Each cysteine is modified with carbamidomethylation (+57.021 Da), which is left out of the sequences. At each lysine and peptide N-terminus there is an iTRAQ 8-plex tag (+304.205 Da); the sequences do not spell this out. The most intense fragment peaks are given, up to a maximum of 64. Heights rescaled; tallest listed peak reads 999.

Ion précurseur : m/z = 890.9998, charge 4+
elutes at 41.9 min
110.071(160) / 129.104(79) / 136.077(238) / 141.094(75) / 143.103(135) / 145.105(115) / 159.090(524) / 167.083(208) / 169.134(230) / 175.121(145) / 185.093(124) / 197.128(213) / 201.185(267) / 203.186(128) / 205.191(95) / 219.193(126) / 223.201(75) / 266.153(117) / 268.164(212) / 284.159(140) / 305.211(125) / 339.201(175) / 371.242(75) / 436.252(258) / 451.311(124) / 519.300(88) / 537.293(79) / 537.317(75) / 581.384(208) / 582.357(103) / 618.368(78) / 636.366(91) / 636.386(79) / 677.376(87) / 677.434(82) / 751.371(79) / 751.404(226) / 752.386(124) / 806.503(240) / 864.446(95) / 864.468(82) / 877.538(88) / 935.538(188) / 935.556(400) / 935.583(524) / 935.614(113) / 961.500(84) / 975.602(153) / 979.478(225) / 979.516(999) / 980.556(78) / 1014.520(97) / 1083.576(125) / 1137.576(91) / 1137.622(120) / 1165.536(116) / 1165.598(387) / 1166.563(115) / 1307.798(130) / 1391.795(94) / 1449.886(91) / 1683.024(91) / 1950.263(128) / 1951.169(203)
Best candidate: MTVDLDWPSVYPVAAPFKPSAVPLPVR
Match confidence: 0.99
Chemical formula: C154[13C]14H262N38[15N]2O42S | Precursor error: -0.7 ppm | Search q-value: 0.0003 | From protein: Small ribosomal subunit protein mS35 mitochondrial conserved domain-containing protein (MRPS35, A0ABI7XJM2) | Measured neutral mass: 3559.970 Da
Assignments: 136.077 -> imm(Y), 159.090 -> imm(W), 167.083 -> internal PS-H2O, 169.134 -> internal PV-CO, 175.121 -> y1, 185.093 -> internal PS, 197.128 -> internal PV, 371.242 -> y3, 436.252 -> b1, 519.300 -> b2-H2O, 537.293 -> b2, 581.384 -> y5, 618.368 -> b3-H2O, 636.366 -> b3, 677.434 -> internal PFK, 751.404 -> b4, 806.503 -> y12++, 864.468 -> b5, 877.538 -> y14++, 935.556 -> y9, 961.500 -> b6-H2O, 975.602 -> y16++, 979.516 -> b6, 1165.598 -> b7, 1683.024 -> y13

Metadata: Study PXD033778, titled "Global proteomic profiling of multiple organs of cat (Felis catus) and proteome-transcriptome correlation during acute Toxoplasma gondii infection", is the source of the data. The origin of the sample is Felis catus. Sample conditions: time: 7 days post-infection. The peptides result from digestion with trypsin. Acquisition instrument: TripleTOF 5600.